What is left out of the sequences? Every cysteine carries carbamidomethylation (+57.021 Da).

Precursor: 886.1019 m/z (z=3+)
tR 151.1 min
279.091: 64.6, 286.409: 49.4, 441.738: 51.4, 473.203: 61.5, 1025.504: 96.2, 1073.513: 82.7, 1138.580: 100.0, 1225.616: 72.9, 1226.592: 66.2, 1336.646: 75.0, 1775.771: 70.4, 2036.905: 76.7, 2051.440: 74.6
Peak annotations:
473.20 → b4
1025.50 → y8
1073.51 → b10
1138.58 → y9
1225.62 → y10
1336.65 → y11-17
Top candidate: TENQISSLEAMVQSIEFTQIEMK
Estimated confidence: low, 60%
Measured neutral mass: 2655.284 Da

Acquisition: Taxonomy: Mus musculus. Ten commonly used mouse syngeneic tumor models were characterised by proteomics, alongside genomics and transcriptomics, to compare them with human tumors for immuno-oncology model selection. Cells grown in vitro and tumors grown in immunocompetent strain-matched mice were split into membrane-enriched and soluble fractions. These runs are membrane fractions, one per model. Experimental condition: strain: CT26; tumor type: colorectal cancer; extract: membrane-enriched fraction. Cleavage enzyme: trypsin. Fragmentation by HCD; spectra measured on Q Exactive.